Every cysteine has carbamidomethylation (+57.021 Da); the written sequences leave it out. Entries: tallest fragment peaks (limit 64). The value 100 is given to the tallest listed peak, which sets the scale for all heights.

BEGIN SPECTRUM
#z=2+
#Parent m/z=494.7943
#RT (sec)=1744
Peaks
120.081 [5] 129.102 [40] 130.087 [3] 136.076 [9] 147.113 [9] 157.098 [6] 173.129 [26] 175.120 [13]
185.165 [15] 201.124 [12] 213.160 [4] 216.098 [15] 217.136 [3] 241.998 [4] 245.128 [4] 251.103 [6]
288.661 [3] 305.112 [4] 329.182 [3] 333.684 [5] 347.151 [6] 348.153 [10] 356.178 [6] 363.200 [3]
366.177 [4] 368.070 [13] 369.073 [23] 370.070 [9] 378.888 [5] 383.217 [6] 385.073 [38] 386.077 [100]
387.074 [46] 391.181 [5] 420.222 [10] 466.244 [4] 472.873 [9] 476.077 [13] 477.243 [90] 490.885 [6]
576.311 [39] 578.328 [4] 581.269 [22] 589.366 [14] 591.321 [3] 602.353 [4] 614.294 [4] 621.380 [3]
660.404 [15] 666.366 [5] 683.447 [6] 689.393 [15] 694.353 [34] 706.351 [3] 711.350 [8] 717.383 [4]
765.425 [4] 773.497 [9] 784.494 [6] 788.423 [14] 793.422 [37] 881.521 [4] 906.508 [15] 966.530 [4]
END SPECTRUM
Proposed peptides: {"TNLATVITR": "fairly high"}
Modified residues: none
Error: +2.8 ppm
Intensity explained: 8%
Cleavages seen: 4 of 8
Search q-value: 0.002
Measured neutral mass: 987.574 Da
Order not shown by the fragments: T1-N2, T5-T8
Identified fragments:
175.120,y1
216.098,b2
329.182,b3
589.366,y5
660.404,y6
773.497,y7

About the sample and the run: The sample was digested using trypsin. MS/MS on LTQ Orbitrap Elite, fragmentation by HCD.